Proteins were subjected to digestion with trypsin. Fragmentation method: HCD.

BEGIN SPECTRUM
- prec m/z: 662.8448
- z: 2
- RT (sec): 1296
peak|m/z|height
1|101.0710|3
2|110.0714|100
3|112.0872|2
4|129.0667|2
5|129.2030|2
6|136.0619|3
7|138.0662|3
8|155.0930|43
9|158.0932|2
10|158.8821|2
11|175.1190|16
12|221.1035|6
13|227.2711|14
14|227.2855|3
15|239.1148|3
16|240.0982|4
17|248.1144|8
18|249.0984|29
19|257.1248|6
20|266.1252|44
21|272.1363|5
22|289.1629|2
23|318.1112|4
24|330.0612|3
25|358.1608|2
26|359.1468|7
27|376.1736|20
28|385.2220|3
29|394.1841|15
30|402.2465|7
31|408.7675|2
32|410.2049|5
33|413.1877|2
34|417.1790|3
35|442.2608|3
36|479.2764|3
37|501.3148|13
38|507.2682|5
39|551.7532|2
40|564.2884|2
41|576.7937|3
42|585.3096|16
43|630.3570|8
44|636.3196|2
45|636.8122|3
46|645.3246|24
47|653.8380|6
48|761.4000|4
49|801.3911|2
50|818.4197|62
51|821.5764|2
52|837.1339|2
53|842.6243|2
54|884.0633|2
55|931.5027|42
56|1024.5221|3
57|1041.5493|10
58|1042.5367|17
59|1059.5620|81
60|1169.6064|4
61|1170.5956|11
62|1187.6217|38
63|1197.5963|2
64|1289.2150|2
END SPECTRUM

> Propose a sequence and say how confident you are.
{"HQQIGMEVLNR": "99%"}

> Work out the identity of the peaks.
m/z 175.1190: y1
m/z 289.1629: y2
m/z 402.2465: y3
m/z 501.3148: y4
m/z 630.3570: y5
m/z 761.4000: y6
m/z 818.4197: y7
m/z 931.5027: y8
m/z 1059.5620: y9
m/z 1187.6217: y10
m/z 266.1252: b2
m/z 394.1841: b3
m/z 507.2682: b4
m/z 564.2884: b5
m/z 158.0932: y1-NH3
m/z 272.1363: y2-NH3
m/z 385.2220: y3-NH3
m/z 801.3911: y7-NH3
m/z 1041.5493: y9-H2O
m/z 1042.5367: y9-NH3
m/z 1169.6064: y10-H2O
m/z 1170.5956: y10-NH3
m/z 585.3096: y10-H2O 2+
m/z 248.1144: b2-H2O
m/z 249.0984: b2-NH3
m/z 376.1736: b3-H2O
m/z 479.2764: a4
m/z 653.8380: precursor-H2O 2+
m/z 257.1248: internal QQ
m/z 318.1112: internal GME
m/z 417.1790: internal GMEV
m/z 101.0710: Imm-Q
m/z 110.0714: Imm-H
m/z 112.0872: Imm-R-NH3

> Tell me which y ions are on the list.
y1, y2, y3, y4, y5, y6, y7, y8, y9 and y10.

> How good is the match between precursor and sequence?
The calculated m/z equals 662.8432; accordingly, the error equals +2.5 ppm.